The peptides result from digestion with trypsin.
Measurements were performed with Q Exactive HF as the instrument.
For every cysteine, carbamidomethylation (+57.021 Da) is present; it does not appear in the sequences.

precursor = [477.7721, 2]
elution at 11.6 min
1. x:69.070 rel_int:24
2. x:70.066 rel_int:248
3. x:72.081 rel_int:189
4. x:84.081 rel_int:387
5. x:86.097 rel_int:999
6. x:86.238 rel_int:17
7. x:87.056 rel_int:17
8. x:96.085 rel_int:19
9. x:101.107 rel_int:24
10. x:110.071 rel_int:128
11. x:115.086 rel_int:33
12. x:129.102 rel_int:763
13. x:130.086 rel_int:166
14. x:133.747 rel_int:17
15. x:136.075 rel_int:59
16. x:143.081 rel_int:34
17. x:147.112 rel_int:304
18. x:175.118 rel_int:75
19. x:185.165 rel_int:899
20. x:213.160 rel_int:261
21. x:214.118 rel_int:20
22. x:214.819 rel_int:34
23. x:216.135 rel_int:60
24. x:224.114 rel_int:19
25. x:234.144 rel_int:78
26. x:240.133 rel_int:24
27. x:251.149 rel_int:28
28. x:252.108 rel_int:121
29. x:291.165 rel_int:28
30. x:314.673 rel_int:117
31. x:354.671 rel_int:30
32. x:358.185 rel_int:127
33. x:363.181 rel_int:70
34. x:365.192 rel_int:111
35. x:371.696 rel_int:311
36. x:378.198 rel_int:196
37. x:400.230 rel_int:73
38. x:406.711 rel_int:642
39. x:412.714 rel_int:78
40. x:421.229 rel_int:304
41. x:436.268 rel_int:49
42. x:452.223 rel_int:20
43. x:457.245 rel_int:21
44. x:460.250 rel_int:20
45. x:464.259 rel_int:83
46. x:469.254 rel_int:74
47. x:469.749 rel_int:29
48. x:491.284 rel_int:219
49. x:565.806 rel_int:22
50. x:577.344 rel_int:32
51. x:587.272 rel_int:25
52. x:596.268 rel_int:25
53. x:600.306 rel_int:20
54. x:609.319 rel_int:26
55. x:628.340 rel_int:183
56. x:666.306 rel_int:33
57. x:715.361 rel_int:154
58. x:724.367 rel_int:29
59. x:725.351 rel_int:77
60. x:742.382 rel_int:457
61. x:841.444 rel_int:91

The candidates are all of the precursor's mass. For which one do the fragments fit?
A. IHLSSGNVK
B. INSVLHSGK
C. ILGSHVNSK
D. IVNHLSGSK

The peptide is IVNHLSGSK (D).

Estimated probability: 99%
Interpreted peaks: y1 at 147.112, y2 at 234.144, y3 at 291.165, y4 at 378.198, y5 at 491.284, y6 at 628.340, y6++ at 314.673, y7 at 742.382, y7++ at 371.696, y8 at 841.444, y8++ at 421.229, b2 at 213.160, b4 at 464.259, b5 at 577.344, y1-H2O at 129.102, y1-NH3 at 130.086, y2-H2O at 216.135, y7-H2O at 724.367, y7-NH3 at 725.351, y7-NH3++ at 363.181, y8-NH3++ at 412.714, a2 at 185.165, a4 at 436.268, precursor-NH3++ at 469.254, int. VN at 214.118, int. NH-CO at 224.114, int. HL at 251.149, int. NH at 252.108, int. NHL at 365.192, int. NHLS at 452.223, imm V at 72.081, imm K-NH3 at 84.081, imm L/I at 86.097, imm N at 87.056, imm K at 101.107, imm H at 110.071